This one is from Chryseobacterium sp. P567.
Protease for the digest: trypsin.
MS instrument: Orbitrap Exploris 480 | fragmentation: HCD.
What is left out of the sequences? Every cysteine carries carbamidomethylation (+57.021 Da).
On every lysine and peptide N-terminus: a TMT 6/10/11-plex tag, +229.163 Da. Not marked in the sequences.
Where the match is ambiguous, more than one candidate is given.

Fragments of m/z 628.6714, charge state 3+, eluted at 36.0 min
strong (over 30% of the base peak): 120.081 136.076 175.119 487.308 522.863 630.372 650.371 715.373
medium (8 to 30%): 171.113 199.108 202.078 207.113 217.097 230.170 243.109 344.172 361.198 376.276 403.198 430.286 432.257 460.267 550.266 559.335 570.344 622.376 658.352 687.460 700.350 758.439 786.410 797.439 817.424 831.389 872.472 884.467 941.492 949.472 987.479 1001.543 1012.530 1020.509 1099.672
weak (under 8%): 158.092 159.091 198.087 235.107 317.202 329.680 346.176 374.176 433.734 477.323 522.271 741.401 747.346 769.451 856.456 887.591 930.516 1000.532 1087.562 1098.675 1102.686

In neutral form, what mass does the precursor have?
The expression (m/z − 1.00728) × 3 evaluates to 1882.992 Da.

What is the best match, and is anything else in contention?
SIGYFSGANQAVVWR
How sure: 99%

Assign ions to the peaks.
120.08 is imm(F), 136.08 is imm(Y), 158.09 is y1-NH3, 159.09 is imm(W), 171.11 is IG internal, 175.12 is y1, 207.11 is FS-CO internal, 217.10 is FS-H2O internal, 230.17 is cleaved tag, 235.11 is FS internal, 243.11 is NQ internal, 317.20 is b1, 344.17 is y2-NH3, 361.20 is y2, 430.29 is b2, 460.27 is y3, 487.31 is b3, 559.34 is y4, 622.38 is a4, 630.37 is y5, 650.37 is b4, 741.40 is y6-NH3, 797.44 is b5, 872.47 is y7, 884.47 is b6, 941.49 is b7, 1000.53 is y9, 1012.53 is b8, 1087.56 is y10